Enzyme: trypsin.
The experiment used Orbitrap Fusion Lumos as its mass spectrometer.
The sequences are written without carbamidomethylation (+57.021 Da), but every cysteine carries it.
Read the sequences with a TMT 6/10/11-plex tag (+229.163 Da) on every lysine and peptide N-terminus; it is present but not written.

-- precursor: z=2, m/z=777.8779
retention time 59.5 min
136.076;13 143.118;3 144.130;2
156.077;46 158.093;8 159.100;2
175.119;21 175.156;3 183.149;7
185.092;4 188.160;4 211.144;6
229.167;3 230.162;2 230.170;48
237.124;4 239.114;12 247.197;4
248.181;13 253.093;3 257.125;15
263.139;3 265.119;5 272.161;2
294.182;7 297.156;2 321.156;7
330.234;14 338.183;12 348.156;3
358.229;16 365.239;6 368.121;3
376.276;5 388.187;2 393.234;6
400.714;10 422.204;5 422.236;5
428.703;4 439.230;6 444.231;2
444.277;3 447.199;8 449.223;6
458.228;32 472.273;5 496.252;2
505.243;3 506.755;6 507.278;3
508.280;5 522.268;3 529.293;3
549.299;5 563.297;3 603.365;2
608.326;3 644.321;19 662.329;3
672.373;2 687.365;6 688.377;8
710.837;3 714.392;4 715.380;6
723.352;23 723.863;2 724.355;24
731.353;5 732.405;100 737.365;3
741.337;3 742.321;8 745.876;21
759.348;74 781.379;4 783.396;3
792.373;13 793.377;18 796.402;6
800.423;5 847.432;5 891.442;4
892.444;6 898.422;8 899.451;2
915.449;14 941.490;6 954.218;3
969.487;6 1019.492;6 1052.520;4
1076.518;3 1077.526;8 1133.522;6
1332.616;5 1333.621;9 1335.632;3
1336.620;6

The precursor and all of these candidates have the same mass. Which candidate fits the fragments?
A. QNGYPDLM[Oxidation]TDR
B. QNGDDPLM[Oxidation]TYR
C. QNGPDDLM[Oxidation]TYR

B (QNGDDPLM[Oxidation]TYR). Series b and y, matched ions: 4 for A, 10 for B and 7 for C.

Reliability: 99%
Marked peaks:
ion	m/z
imm Y	136.076
y1-NH3	158.093
y1	175.119
cleaved tag	230.170
y2-NH3	321.156
a1	330.234
y2	338.183
b1	358.229
y3-NH3	422.204
y3	439.230
a2	444.277
b2	472.273
y4-CH4SO	522.268
b3	529.293
b4	644.321
a5	731.353
y6-CH4SO	732.405
b5-H2O	741.337
b5-NH3	742.321
prec-CH4SO²⁺	745.876
b5	759.348
y6	796.402
y7-CH4SO	847.432
a7	941.490
b7	969.487
b8-CH4SO	1052.520
y10-CH4SO	1133.522